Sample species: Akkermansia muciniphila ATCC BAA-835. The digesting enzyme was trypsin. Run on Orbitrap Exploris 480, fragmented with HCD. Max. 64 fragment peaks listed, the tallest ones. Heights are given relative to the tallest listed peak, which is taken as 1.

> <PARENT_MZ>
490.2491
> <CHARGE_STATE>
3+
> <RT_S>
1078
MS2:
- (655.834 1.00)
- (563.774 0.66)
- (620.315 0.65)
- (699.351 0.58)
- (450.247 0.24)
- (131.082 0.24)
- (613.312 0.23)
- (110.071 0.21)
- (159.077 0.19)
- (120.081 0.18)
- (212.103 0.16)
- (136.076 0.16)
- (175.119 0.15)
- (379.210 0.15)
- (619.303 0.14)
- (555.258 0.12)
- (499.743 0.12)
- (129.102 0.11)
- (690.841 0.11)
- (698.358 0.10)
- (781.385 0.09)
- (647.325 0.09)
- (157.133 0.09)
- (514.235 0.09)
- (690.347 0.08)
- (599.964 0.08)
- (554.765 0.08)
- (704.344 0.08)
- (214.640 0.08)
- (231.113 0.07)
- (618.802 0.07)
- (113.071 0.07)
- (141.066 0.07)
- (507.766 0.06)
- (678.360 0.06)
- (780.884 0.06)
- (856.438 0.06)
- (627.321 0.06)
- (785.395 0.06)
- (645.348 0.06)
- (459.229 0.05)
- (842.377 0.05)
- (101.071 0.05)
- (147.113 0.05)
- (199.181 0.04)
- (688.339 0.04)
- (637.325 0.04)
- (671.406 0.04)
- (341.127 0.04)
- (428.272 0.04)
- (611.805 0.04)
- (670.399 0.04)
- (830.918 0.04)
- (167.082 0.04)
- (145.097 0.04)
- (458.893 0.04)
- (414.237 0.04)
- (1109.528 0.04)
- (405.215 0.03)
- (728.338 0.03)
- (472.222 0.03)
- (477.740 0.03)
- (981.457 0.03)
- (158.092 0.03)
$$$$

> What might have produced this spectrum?
- ASAIQRNDYAGFR: near certain

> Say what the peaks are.
immonium Q = 101.071, immonium F = 120.081, a2 = 131.082, immonium Y = 136.076, b2-H2O = 141.066, y1-NH3 = 158.092, b2 = 159.077, y1 = 175.119, b3-H2O = 212.103, y3 = 379.210, y4 = 450.247, y8^2 = 499.743, internal-QRND = 514.235, y9-H2O^2 = 554.765, y9-NH3^2 = 555.258, y9^2 = 563.774, y10-NH3^2 = 611.805, y5 = 613.312, y10^2 = 620.315, y11-NH3^2 = 647.325, y11^2 = 655.834, y12-H2O^2 = 690.347, y12-NH3^2 = 690.841, y12^2 = 699.351, y6 = 728.338, y7 = 842.377, y8-NH3 = 981.457

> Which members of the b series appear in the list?
b2.

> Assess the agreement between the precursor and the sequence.
A theoretical m/z of 490.2479 puts the error at +2.4 ppm.

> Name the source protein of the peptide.
indole-3-glycerol-phosphate synthase (Amuc_0552, B2UP20), residues 27 to 39.